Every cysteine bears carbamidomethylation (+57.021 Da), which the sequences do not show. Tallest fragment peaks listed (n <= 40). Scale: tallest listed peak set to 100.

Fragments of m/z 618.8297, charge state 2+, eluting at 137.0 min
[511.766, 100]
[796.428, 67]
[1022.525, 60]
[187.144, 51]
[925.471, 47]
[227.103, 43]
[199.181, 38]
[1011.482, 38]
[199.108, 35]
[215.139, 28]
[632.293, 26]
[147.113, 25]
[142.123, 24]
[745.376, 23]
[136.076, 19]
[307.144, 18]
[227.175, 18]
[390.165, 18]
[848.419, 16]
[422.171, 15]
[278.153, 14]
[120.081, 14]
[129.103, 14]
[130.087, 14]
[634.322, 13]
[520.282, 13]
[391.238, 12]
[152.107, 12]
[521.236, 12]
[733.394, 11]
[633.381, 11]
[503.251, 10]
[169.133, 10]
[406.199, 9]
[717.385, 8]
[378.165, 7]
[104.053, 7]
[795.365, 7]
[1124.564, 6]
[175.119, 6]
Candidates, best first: {"LTPEYLELMK": "near certain"}
Mods: none | Formula: C57H93N11O17S | Theoretical neutral mass: 1235.6472 Da | Share of listed intensity explained: 70% | Backbone bonds with an ion: 7 of 9 | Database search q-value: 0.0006
Explained peaks: 104.053 is immonium M, 129.103 is y1-H2O, 130.087 is y1-NH3, 136.076 is immonium Y, 147.113 is y1, 187.144 is a2, 199.108 is int. TP, 215.139 is b2, 227.103 is int. PE, 278.153 is y2, 390.165 is int. PEY, 391.238 is y3, 406.199 is int. EYL, 503.251 is y4-NH3, 511.766 is y8 2+, 520.282 is y4, 632.293 is int. PEYLE, 717.385 is b6, 745.376 is int. PEYLEL, 796.428 is y6, 925.471 is y7, 1022.525 is y8
Likely also present: LLYDVLVDCK/2 at m/z 619.33, with 227.175 is b2, 307.144 is y2, 422.171 is y3, 634.322 is y5, 733.394 is y6, 848.419 is y7, 1011.482 is y8, 1124.564 is y9

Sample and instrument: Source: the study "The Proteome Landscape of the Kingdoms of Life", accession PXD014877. Recorded for this sample: organism: Gallus gallus; fraction: high-pH fraction 7. Enzyme: trypsin. Run on Q Exactive, fragmented with HCD.